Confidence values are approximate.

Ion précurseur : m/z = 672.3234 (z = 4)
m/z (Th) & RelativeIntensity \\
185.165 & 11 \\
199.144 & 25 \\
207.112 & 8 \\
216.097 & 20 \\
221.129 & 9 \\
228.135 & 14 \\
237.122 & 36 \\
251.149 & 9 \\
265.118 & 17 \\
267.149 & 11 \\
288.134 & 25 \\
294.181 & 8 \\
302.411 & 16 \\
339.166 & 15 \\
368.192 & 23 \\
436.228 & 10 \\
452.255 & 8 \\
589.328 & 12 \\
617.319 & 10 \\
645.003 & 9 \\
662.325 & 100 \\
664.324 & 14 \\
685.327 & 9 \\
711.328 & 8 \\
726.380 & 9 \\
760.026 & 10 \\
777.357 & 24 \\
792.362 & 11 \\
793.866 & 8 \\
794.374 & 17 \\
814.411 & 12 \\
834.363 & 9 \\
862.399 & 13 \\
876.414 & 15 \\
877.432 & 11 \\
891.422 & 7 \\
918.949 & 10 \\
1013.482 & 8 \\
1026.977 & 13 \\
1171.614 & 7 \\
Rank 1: GTFSQLSELHC(+57.02)DK(+57.02)LHVDPENFR (very low, 20%); or GTFSQLSELHC(+57.02)D(+57.02)KLHVDPENFR (very low, 10%); or something else (medium, 70%)
Same sequence; the site is what is uncertain.
Precursor neutral mass: 2685.264 Da
Ions assigned (best match): y3 = 436.228, y5 = 662.325, y6 = 777.357, y7 = 876.414, y8 = 1013.482, y12^2+ = 793.866, y13^2+ = 862.399, y14^2+ = 918.949, y16^2+ = 1026.977, y19^3+ = 794.374, b3-H2O = 288.134

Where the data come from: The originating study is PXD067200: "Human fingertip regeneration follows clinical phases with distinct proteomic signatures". The sample was obtained from Homo sapiens. Human fingertip amputations were treated with a silicone finger cap with a reservoir from which wound fluid was collected at regular intervals during regeneration. Wound fluid proteomes were profiled by gel-based LC-MS/MS to characterize four clinically defined regeneration phases (coagulation, hypergranulation, proliferation, epithelialization). Each wound fluid sample was separated on a gel and cut into several regions that were measured separately. Wound fluid proteins separated by gel; gel regions excised, reduced, alkylated, in-gel trypsin digested; retention time peptide standards spiked; nano-LC with trap column, 90 min gradient; Q Exactive HF data-dependent acquisition, label-free. Conditions of this sample: material: wound fluid; clinical group: fingertip amputation wound; treatment: silicone finger cap. Digest: trypsin. Data acquired on Q Exactive HF.